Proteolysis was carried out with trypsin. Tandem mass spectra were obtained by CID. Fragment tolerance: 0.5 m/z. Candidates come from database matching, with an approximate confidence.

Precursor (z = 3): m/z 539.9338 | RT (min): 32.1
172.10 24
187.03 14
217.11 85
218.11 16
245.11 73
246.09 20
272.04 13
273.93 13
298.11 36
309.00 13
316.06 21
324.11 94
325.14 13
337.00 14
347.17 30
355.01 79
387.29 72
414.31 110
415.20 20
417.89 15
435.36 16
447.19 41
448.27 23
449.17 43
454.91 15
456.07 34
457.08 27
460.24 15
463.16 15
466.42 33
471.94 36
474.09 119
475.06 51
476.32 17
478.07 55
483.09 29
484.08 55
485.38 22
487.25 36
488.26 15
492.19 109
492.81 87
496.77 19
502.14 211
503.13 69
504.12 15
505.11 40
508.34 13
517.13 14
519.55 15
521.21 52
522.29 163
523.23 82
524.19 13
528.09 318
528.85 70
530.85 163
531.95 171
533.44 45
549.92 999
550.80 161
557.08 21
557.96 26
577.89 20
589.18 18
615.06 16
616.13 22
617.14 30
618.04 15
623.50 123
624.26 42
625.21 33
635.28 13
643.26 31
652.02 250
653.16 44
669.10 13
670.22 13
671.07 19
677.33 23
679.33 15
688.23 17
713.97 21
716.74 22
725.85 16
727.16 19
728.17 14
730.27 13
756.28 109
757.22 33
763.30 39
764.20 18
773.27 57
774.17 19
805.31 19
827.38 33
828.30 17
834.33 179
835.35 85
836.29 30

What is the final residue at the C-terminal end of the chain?
Lysine, symbol K.

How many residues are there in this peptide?
Peptide length = 15 residues.

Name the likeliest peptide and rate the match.
EGEGFDRPNEGAIVK (prob. 0.99)

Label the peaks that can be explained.
b(3)-H2O: 298.11
b(3): 316.06
y(8)^2+: 414.31
y(5): 487.25
y(5) 13C: 488.26
y(9)^2+ or a(5): 492.19
b(5)-H2O or b(9)^2+: 502.14
y(10)^2+: 549.92
y(11)^2+: 623.50
y(12)^2+: 652.02
y(8): 827.38
y(8) 13C: 828.30

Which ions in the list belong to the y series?
y5, y8, y10, y11 and y12.